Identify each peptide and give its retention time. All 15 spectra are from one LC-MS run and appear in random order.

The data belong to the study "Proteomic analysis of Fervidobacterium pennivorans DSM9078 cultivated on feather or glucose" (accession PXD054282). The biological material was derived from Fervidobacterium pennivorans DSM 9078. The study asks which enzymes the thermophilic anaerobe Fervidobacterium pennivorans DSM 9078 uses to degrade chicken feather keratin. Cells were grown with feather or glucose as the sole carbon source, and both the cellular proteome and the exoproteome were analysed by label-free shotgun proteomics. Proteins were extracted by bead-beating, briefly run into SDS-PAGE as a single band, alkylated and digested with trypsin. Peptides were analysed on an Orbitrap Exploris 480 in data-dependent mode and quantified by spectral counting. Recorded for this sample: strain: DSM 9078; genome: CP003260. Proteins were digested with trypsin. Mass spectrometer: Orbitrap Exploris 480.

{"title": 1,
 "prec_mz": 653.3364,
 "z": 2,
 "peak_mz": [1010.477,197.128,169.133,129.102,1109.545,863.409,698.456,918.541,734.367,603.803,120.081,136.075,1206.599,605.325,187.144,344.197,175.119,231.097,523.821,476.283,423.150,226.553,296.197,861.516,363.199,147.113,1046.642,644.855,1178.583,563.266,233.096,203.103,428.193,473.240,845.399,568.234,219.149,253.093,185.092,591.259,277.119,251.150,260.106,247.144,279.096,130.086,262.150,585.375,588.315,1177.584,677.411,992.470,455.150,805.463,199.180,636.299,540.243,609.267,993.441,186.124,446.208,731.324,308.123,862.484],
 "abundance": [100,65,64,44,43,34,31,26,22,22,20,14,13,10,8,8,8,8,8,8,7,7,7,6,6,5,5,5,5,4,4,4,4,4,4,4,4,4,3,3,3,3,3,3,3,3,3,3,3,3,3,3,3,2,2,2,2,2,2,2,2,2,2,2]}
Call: VPVFEEEITSR (very high)
Matched peaks:
175.119  y1
262.150  y2
363.199  y3
476.283  y4
605.325  y5
734.367  y6
863.409  y7
1010.477  y8
1109.545  y9
1206.599  y10
603.803  y10^2+
197.128  b2
296.197  b3
845.399  y7-18
992.470  y8-18
169.133  a2
219.149  internal-VF-28
247.144  internal-VF
277.119  internal-FE
344.197  internal-PVF
473.240  internal-PVFE
731.324  internal-PVFEEE
120.081  immonium F
Retention time: 60.8 min

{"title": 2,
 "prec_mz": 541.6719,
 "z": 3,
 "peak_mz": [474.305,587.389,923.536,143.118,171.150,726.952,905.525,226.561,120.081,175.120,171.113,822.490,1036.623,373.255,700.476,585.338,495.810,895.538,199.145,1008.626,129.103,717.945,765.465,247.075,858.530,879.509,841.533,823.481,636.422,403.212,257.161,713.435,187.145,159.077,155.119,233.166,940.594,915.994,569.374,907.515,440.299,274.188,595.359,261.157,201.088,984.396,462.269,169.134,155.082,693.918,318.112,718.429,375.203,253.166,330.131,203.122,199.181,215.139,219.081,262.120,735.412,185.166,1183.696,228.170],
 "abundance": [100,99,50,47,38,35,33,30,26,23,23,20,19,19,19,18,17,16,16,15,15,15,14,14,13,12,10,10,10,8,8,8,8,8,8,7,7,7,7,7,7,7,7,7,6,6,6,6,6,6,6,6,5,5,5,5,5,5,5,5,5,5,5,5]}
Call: AVLRPVEGTILTVVR (very high)
Matched peaks:
175.120  y1
274.188  y2
373.255  y3
474.305  y4
587.389  y5
700.476  y6
1183.696  y11
726.952  y13^2+
171.113  b2
440.299  b4
636.422  b6
765.465  b7
822.490  b8
923.536  b9
462.269  b9^2+
1036.623  b10
257.161  y2-17
569.374  y5-18
717.945  y13-18^2+
718.429  y13-17^2+
905.525  b9-18
143.118  a2
895.538  a9
1008.626  a10
159.077  internal-GT
171.150  internal-VV-28
187.145  internal-TI-28
199.145  internal-VV
215.139  internal-TI
Retention time: 68.5 min

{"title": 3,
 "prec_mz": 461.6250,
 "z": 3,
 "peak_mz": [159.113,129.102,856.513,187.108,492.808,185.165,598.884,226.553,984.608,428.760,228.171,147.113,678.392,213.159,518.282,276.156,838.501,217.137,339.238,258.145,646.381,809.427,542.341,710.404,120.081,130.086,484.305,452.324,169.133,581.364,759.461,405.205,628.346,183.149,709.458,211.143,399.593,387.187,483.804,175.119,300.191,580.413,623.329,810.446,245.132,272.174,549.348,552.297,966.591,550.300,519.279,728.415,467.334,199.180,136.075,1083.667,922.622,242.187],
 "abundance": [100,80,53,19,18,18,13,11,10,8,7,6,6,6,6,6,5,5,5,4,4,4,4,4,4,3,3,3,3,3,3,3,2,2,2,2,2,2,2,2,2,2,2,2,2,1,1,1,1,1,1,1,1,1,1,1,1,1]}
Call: SVIVKPLKIEEK (very high)
Matched peaks:
147.113  y1
276.156  y2
518.282  y4
646.381  y5
759.461  y6
856.513  y7
428.760  y7^2+
984.608  y8
492.808  y8^2+
1083.667  y9
542.341  y9^2+
598.884  y10^2+
399.593  y10^3+
187.108  b2
300.191  b3
129.102  y1-18
130.086  y1-17
258.145  y2-18
387.187  y3-18
838.501  y7-18
966.591  y8-18
483.804  y8-18^2+
159.113  a2
183.149  internal-PL-28
185.165  internal-VI-28
211.143  internal-PL
213.159  internal-VI
228.171  internal-VK
242.187  internal-LK
339.238  internal-KPL
452.324  internal-PLKI
467.334  internal-KPLK
581.364  internal-PLKIE
710.404  internal-PLKIEE
Retention time: 31.9 min

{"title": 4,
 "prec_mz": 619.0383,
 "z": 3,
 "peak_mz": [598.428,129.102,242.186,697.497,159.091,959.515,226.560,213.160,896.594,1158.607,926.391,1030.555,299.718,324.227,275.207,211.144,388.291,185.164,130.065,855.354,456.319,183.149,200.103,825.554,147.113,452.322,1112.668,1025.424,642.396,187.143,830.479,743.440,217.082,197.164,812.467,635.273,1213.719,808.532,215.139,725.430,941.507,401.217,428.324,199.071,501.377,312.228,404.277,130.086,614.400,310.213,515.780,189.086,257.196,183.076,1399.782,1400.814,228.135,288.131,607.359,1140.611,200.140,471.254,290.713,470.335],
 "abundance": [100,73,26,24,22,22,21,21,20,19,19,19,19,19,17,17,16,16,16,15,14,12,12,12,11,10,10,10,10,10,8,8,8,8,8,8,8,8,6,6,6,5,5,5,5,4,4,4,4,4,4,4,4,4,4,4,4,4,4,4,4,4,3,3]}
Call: KITIWTSEAQVPILKK (very high)
Matched peaks:
147.113  y1
275.207  y2
388.291  y3
501.377  y4
598.428  y5
299.718  y5^2+
697.497  y6
825.554  y7
896.594  y8
1112.668  y10
1213.719  y11
607.359  y11^2+
1399.782  y12
242.186  b2
456.319  b4
642.396  b5
743.440  b6
830.479  b7
959.515  b8
1030.555  b9
515.780  b9^2+
1158.607  b10
129.102  y1-18
130.086  y1-17
257.196  y2-18
808.532  y7-17
725.430  b6-18
812.467  b7-18
941.507  b8-18
471.254  b8-18^2+
1140.611  b10-18
428.324  a4
614.400  a5
183.149  internal-PI-28
187.143  internal-IT-28
189.086  internal-TS
199.071  internal-SE-18
200.103  internal-AQ
200.140  internal-QV-28
211.144  internal-PI
215.139  internal-IT
217.082  internal-SE
228.135  internal-QV
288.131  internal-WT
310.213  internal-VPI
324.227  internal-PIL
401.217  internal-TIW
452.322  internal-PILK
159.091  immonium W
Retention time: 61.1 min

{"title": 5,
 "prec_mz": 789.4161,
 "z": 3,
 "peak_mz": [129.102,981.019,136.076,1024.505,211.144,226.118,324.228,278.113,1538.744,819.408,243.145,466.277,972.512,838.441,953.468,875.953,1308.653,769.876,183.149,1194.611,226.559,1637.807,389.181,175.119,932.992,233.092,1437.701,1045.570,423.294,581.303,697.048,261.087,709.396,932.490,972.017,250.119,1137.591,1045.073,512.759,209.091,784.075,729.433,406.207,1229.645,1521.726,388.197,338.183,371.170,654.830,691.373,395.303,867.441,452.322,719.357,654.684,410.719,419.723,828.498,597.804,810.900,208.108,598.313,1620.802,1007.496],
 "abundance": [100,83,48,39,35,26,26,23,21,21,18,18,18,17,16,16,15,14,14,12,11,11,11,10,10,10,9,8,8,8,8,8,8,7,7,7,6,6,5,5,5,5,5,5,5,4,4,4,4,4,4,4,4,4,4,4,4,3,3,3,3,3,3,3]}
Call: YNKPLIVTENGIADEKDKYR (very high)
Matched peaks:
175.119  y1
338.183  y2
466.277  y3
581.303  y4
709.396  y5
838.441  y6
419.723  y6^2+
953.468  y7
1024.505  y8
512.759  y8^2+
1137.591  y9
1194.611  y10
597.804  y10^2+
1308.653  y11
654.830  y11^2+
1437.701  y12
719.357  y12^2+
1538.744  y13
769.876  y13^2+
1637.807  y14
819.408  y14^2+
875.953  y15^2+
932.490  y16^2+
981.019  y17^2+
1045.073  y18^2+
697.048  y18^3+
278.113  b2
406.207  b3
729.433  b6
828.498  b7
1229.645  b11
410.719  y6-18^2+
1521.726  y13-17
810.900  y14-17^2+
867.441  y15-17^2+
972.017  y17-18^2+
972.512  y17-17^2+
261.087  b2-17
388.197  b3-18
389.181  b3-17
250.119  a2
183.149  internal-PL-28
211.144  internal-PL
243.145  internal-NK
324.228  internal-PLI
423.294  internal-PLIV
452.322  internal-KPLI
136.076  immonium Y
932.992  y16^2+ M+1
1045.570  y18^2+ M+1
Retention time: 38.8 min

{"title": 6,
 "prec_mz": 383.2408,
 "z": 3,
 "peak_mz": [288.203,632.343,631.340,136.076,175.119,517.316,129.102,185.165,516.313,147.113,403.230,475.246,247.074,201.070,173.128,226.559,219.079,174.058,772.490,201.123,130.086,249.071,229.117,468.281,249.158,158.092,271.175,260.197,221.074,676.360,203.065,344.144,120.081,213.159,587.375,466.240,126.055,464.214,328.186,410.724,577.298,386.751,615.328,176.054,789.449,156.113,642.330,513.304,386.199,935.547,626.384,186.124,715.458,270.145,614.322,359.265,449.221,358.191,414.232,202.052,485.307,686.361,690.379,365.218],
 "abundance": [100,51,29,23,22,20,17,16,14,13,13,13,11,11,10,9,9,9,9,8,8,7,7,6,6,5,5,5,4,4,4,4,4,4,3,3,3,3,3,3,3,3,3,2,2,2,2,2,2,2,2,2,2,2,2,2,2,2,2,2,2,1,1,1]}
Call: VLYGKDIVLK (very high)
Matched peaks:
147.113  y1
260.197  y2
359.265  y3
587.375  y5
772.490  y7
386.751  y7^2+
935.547  y8
468.281  y8^2+
213.159  b2
676.360  b6
789.449  b7
129.102  y1-18
130.086  y1-17
516.313  y9-17^2+
185.165  a2
328.186  internal-DIV
414.232  internal-GKDI
464.214  internal-YGKD
136.076  immonium Y
Retention time: 43.8 min

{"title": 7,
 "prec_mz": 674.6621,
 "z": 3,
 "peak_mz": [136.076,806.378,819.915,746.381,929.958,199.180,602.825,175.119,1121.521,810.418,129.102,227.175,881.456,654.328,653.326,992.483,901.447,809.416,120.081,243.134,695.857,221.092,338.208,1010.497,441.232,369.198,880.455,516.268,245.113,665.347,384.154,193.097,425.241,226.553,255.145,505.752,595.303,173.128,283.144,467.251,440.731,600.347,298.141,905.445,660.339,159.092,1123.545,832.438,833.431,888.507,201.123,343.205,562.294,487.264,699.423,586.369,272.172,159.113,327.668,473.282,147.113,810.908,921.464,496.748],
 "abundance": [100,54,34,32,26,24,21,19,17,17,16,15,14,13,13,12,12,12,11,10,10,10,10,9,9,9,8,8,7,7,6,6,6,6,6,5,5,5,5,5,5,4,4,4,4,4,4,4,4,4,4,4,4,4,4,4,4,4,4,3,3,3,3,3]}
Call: YGYFTADGREYVITNPR (very high)
Matched peaks:
175.119  y1
272.172  y2
487.264  y4
600.347  y5
602.825  y10^2+
660.339  y11^2+
695.857  y12^2+
746.381  y13^2+
819.915  y14^2+
901.447  y15^2+
929.958  y16^2+
221.092  b2
384.154  b3
255.145  y2-17
810.908  y14-18^2+
193.097  a2
120.081  immonium F
136.076  immonium Y
Likely interfering peptide: LIESVPNFSEGR/2 at m/z 674.35, with b2 227.175, y7 806.378, y8 905.445, y9 992.483, y10 1121.521
Retention time: 59.9 min

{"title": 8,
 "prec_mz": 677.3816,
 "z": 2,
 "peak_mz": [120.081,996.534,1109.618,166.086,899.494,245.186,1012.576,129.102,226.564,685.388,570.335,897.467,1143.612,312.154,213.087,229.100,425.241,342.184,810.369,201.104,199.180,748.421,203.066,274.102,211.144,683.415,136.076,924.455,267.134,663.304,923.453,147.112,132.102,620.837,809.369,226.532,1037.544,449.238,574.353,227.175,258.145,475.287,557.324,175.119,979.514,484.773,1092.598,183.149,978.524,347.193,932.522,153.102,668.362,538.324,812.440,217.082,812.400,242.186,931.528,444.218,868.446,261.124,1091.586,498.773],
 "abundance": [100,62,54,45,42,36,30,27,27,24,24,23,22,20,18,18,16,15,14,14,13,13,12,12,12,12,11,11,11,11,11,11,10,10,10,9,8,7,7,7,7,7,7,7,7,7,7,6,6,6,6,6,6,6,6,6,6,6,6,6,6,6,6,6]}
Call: IPMLSEIPQAVR (very high)
Matched peaks:
175.119  y1
570.335  y5
683.415  y6
899.494  y8
1012.576  y9
1143.612  y10
620.837  y11^2+
211.144  b2
342.184  b3
183.149  a2
Retention time: 76.2 min

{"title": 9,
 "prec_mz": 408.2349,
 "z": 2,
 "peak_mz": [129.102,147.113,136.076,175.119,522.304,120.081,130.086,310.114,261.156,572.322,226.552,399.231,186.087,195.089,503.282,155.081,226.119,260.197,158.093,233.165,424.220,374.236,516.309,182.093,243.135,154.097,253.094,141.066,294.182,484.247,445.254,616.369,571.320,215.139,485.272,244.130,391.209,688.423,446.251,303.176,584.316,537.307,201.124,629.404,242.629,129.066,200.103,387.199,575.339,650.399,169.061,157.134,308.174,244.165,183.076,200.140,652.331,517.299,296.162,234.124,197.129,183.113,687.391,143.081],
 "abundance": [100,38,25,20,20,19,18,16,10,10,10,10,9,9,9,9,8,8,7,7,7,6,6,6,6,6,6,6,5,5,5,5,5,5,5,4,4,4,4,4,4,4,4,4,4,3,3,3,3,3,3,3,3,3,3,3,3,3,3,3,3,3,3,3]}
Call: QALELNK (very high)
Matched peaks:
147.113  y1
261.156  y2
374.236  y3
503.282  y4
616.369  y5
687.391  y6
200.103  b2
129.102  y1-18
130.086  y1-17
244.130  y2-17
485.272  y4-18
182.093  b2-18
183.076  b2-17
296.162  b3-17
424.220  b4-18
537.307  b5-18
652.331  b6-17
399.231  parent-18^2+
Retention time: 25.1 min

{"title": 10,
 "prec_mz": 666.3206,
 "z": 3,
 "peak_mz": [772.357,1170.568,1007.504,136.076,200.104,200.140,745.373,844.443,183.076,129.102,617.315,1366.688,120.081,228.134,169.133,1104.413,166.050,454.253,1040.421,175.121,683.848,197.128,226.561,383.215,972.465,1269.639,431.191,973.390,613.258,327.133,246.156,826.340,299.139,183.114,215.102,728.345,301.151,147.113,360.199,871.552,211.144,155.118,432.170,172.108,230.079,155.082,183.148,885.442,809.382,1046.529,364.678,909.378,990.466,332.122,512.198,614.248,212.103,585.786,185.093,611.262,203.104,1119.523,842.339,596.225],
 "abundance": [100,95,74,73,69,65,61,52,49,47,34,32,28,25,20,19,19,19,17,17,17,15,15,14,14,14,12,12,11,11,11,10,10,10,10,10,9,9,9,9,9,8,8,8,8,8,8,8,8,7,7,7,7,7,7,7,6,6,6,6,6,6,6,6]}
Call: AQTTDNPVYYVQYAHAR (very high)
Matched peaks:
175.121  y1
246.156  y2
383.215  y3
454.253  y4
617.315  y5
745.373  y6
844.443  y7
1007.504  y8
1170.568  y9
585.786  y9^2+
1269.639  y10
1366.688  y11
683.848  y11^2+
200.104  b2
301.151  b3
728.345  y6-17
364.678  y6-17^2+
183.076  b2-17
613.258  b6-18
614.248  b6-17
809.382  b8-18
172.108  a2
169.133  internal-PV-28
185.093  internal-TT-18
197.128  internal-PV
200.140  internal-VQ-28
203.104  internal-TT
212.103  internal-NP
228.134  internal-VQ
230.079  internal-DN
299.139  internal-YY-28
327.133  internal-YY
432.170  internal-TTDN
136.076  immonium Y
Retention time: 53.4 min

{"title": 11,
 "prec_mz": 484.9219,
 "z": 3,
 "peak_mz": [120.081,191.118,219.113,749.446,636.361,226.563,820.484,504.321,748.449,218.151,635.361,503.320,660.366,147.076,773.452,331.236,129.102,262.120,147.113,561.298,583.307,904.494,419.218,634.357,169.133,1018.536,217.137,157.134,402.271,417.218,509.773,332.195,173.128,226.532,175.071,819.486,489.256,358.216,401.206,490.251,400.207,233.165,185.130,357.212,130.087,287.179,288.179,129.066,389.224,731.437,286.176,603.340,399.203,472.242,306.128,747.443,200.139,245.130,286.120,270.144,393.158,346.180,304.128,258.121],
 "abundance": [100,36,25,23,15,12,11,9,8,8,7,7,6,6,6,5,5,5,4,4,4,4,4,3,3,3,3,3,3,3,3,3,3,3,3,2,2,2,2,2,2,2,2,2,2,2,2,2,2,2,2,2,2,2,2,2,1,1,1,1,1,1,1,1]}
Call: SSLFNMIVKEER (very high)
Matched peaks:
561.298  y4
660.366  y5
773.452  y6
904.494  y7
1018.536  y8
509.773  y8^2+
583.307  y9^2+
175.071  b2
270.144  b3-18
417.218  b4-18
147.076  a2
357.212  internal-VKE
393.158  internal-FNM
120.081  immonium F
Retention time: 67.4 min

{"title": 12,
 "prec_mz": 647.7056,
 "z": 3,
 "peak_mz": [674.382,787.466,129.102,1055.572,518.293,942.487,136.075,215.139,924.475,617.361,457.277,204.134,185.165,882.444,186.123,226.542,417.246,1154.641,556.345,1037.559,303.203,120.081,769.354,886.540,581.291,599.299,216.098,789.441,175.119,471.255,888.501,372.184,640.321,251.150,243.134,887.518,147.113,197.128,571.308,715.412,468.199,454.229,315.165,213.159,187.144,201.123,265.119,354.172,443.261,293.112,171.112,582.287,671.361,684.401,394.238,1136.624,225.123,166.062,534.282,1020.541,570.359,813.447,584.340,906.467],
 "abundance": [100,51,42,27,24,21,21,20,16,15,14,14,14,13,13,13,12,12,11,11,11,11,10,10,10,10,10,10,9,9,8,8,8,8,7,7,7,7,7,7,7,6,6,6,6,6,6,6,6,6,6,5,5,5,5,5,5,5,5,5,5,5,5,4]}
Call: ELENLKGSALVLGVTNVGK (very high)
Matched peaks:
147.113  y1
204.134  y2
303.203  y3
417.246  y4
518.293  y5
617.361  y6
674.382  y7
787.466  y8
394.238  y8^2+
886.540  y9
243.134  b2
599.299  b5
942.487  b9
1055.572  b10
1154.641  b11
129.102  y1-18
186.123  y2-18
225.123  b2-18
581.291  b5-18
924.475  b9-18
1037.559  b10-18
1136.624  b11-18
215.139  a2
571.308  a5
171.112  internal-LG
185.165  internal-LV-28
201.123  internal-VT
213.159  internal-LV
216.098  internal-TN
315.165  internal-VTN
372.184  internal-GVTN
Retention time: 70.2 min

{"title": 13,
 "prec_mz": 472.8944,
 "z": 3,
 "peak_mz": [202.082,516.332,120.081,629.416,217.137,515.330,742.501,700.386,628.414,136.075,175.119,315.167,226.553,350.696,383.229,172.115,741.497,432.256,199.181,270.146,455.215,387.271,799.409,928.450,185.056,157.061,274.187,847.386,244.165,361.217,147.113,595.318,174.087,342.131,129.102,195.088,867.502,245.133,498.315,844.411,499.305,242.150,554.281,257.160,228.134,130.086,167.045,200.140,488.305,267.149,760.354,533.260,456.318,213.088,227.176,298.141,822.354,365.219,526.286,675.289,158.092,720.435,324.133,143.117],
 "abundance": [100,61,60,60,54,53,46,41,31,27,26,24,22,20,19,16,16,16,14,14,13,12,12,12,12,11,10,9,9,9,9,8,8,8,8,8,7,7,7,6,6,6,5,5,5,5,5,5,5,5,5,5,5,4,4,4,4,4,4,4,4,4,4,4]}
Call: FFGHEGFYASVR (very high)
Matched peaks:
175.119  y1
274.187  y2
361.217  y3
432.256  y4
595.318  y5
799.409  y7
928.450  y8
533.260  y9^2+
675.289  b6
822.354  b7
158.092  y1-17
257.160  y2-17
267.149  a2
120.081  immonium F
136.075  immonium Y
Likely interfering peptide: SNLIQIVR/2 at m/z 471.79, with b2 202.082, b3 315.167, y3 387.271, y4 515.330, y5 628.414, y6 741.497
Retention time: 54.0 min

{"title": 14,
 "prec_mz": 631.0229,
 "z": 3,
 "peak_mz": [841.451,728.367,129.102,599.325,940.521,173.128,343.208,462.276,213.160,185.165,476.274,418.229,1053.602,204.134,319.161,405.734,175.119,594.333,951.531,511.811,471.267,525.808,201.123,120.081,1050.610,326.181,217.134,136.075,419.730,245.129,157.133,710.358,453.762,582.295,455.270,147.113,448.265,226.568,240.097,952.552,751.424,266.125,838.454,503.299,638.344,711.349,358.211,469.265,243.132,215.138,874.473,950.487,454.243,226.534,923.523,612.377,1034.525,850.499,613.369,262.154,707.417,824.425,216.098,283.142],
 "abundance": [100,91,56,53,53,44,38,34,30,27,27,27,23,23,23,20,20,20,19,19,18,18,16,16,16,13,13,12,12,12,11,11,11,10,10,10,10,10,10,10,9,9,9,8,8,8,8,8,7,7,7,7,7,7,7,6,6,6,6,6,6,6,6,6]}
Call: SLKHQPFLVIEQQPAR (very high)
Matched peaks:
175.119  y1
343.208  y3
471.267  y4
599.325  y5
728.367  y6
841.451  y7
940.521  y8
1053.602  y9
201.123  b2
594.333  b5
838.454  b7
419.730  b7^2+
951.531  b8
476.274  b8^2+
1050.610  b9
525.808  b9^2+
326.181  y3-17
454.243  y4-17
582.295  y5-17
710.358  y6-18
824.425  y7-17
448.265  b4-18
173.128  a2
185.165  internal-LV-28
213.160  internal-LV
215.138  internal-IE-28
217.134  internal-PF-28
243.132  internal-IE
245.129  internal-PF
266.125  internal-HQ
358.211  internal-PFL
120.081  immonium F
Retention time: 42.6 min

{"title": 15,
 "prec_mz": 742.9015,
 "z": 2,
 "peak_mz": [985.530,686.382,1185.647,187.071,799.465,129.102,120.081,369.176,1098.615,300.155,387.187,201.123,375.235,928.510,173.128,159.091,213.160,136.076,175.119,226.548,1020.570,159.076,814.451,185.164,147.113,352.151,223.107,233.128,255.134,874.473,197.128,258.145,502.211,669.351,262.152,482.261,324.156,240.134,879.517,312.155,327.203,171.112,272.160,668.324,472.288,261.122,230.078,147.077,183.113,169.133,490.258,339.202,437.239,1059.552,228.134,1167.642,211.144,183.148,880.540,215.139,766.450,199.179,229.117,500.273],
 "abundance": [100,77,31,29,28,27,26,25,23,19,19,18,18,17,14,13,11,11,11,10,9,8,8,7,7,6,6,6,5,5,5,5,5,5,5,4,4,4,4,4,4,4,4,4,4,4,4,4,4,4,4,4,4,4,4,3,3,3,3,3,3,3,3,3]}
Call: GEISLGEIPVDLSR (very high)
Matched peaks:
175.119  y1
262.152  y2
375.235  y3
490.258  y4
686.382  y6
799.465  y7
928.510  y8
985.530  y9
1098.615  y10
1185.647  y11
187.071  b2
300.155  b3
387.187  b4
500.273  b5
669.351  y6-17
1167.642  y11-18
369.176  b4-18
482.261  b5-18
668.324  b7-18
159.076  a2
272.160  a3
169.133  internal-PV-28
171.112  internal-LG
173.128  internal-IS-28
183.113  internal-IS-18
183.148  internal-IP-28
197.128  internal-PV
201.123  internal-IS
211.144  internal-IP
229.117  internal-DL
240.134  internal-SLG-18
258.145  internal-SLG
312.155  internal-PVD
Retention time: 83.8 min